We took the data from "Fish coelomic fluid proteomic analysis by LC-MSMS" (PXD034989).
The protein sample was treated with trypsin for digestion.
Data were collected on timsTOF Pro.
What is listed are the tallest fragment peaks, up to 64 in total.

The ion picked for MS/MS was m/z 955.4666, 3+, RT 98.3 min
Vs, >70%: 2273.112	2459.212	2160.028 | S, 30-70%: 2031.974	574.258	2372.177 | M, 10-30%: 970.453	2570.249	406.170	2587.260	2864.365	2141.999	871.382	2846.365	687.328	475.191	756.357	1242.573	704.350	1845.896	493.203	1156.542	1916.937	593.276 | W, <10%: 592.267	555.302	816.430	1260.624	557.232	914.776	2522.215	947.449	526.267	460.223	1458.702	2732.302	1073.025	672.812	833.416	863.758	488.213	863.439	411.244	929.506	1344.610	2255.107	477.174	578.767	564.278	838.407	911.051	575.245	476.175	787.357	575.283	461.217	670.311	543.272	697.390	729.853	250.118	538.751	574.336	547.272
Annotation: 411.244 (y3); 526.267 (y4); 756.357 (y6); 871.382 (y7); 970.453 (y8); 1156.542 (y9); 578.767 (y9++); 1344.610 (y11); 672.812 (y11++); 838.407 (y14++); 1845.896 (y16); 1916.937 (y17); 2031.974 (y18); 2160.028 (y19); 2273.112 (y20); 2372.177 (y21); 2459.212 (y22); 2587.260 (y23); 406.170 (b3); 493.203 (b4); 592.267 (b5); 833.416 (b7); 1260.624 (b12); 2141.999 (y19-H2O); 2255.107 (y20-H2O); 2570.249 (y23-NH3); 2732.302 (y24-H2O); 475.191 (b4-H2O); 476.175 (b4-NH3); 574.258 (b5-H2O); 575.245 (b5-NH3); 250.118 (a2); 564.278 (a5); 2864.365 (precursor); 488.213 (int SWVD)
Candidate: NYQSVLQDAGLAFITSWVDTEDHVR
ID confidence: 99%
Competing matches: nothing close
Modifications: none | Theoretical neutral mass: 2863.3777 Da | Mass error: +0.1 ppm | Matched intensity: 77% | Bond coverage: 17 of 24 | Source protein: Complement C4-B (LOC106581002, A0A1S3NRS7) | Protein positions: 632-656